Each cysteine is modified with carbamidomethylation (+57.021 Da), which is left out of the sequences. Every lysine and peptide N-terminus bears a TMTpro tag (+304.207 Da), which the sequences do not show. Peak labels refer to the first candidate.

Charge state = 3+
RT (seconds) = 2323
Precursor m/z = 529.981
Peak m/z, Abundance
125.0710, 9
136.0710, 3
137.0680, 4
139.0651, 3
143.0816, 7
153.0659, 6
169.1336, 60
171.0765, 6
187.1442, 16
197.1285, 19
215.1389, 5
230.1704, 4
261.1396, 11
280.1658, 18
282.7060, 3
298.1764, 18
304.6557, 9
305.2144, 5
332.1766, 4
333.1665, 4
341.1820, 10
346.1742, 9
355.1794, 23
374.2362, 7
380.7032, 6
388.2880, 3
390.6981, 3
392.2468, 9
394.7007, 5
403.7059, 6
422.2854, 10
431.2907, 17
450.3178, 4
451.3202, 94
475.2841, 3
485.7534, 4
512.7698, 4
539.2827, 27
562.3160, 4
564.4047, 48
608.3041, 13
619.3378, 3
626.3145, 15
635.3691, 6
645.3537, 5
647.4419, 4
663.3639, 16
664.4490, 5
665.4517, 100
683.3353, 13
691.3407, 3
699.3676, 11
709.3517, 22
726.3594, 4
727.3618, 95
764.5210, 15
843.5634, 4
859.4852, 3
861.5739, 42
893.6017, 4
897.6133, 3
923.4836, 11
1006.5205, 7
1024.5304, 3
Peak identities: 451.3202: y1 +K; 564.4047: y2 +L; 282.7060: y2^2+; 665.4517: y3 +T; 764.5210: y4 +V; 861.5739: y5 +P; 431.2907: y5^2+; 392.2468: b1 +S; 539.2827: b2 +M(+15.99); 626.3145: b3 +S; 727.3618: b4 +T; 923.4836: b6 +PV; 1024.5304: b7 +T; 647.4419: y3-H2O; 843.5634: y5-H2O; 422.2854: y5-H2O^2+; 475.2841: b2-CH4SO; 562.3160: b3-CH4SO; 608.3041: b3-H2O; 663.3639: b4-CH4SO; 709.3517: b4-H2O; 859.4852: b6-CH4SO; 1006.5205: b7-H2O; 699.3676: a4; 169.1336: internal PV-CO; 187.1442: internal TL-CO; 197.1285: internal PV; 215.1389: internal TL; 280.1658: internal TPV-H2O; 298.1764: internal TPV; 305.2144: tag ion
Shortlist:
- SM(+15.99)STPVTLK, 99%
Modified residues: oxidation on M2; Calculated monoisotopic mass: 1586.9199 Da; Explained intensity: 78%; Bond coverage: 8 of 8; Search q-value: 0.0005; Measured neutral mass: 1586.921 Da; Stretches of unproven order: none

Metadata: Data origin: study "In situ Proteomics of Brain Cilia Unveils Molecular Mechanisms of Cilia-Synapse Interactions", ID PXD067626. Source organism: Mus musculus. Sample conditions: extract: streptavidin-enriched biotinylated proteins; fraction: fraction 9. Digestion protease: trypsin. The fragments were produced by HCD.